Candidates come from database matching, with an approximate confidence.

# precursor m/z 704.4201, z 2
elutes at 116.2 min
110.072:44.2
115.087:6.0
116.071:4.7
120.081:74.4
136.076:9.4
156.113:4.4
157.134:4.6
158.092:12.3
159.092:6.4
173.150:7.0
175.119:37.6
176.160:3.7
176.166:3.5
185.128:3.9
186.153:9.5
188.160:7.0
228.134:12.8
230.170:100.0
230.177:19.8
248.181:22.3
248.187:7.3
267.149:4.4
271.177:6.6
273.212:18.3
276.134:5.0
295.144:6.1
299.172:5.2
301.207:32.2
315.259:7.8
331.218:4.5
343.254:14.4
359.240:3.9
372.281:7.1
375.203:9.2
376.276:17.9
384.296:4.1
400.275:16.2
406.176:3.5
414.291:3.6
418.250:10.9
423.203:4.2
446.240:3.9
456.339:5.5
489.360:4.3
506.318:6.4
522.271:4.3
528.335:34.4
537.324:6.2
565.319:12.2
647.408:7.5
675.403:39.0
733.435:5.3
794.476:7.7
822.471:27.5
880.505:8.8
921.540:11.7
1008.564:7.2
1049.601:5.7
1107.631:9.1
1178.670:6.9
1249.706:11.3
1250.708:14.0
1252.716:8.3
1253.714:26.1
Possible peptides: {"[TMT6plex]-AVQFFVQALR": "near certain, 99%"}
PTMs: a TMT 6/10/11-plex tag on the N-terminus | Calculated mass: 1406.8237 Da | Error: +1.4 ppm | Matched intensity: 62% | Bond coverage: 8 of 9 | Protein: DnaJ homolog subfamily C member 7 (DNAJC7, Q99615) | Species: Homo sapiens | Observed mass: 1406.826 Da | Order not fixed by the main ion series: A8-L9
Peaks accounted for: 120.08 imm(F), 157.13 internal-AL-CO, 158.09 y1-NH3, 175.12 y1, 185.13 internal-AL, 228.13 internal-VQ, 230.17 whole tag, 267.15 internal-FF-CO, 271.18 y2-NH3, 273.21 a1, 276.13 internal-QF, 295.14 internal-FF, 299.17 internal-VQA, 301.21 b1, 359.24 y3, 372.28 a2, 375.20 internal-VQF, 400.28 b2, 423.20 internal-QFF, 446.24 internal-FVQA, 522.27 internal-VQFF, 528.34 b3, 647.41 a4, 675.40 b4, 733.44 y6, 794.48 a5, 822.47 b5, 880.51 y7, 921.54 b6, 1008.56 y8, 1049.60 b7, 1107.63 y9

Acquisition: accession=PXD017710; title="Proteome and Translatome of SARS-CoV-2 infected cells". Origin (species): Homo sapiens. Recorded for this sample: run type: fraction series; material: cells; fraction: 8. Proteins were subjected to digestion with trypsin. Mass spectrometer Q Exactive HF, fragmentation HCD.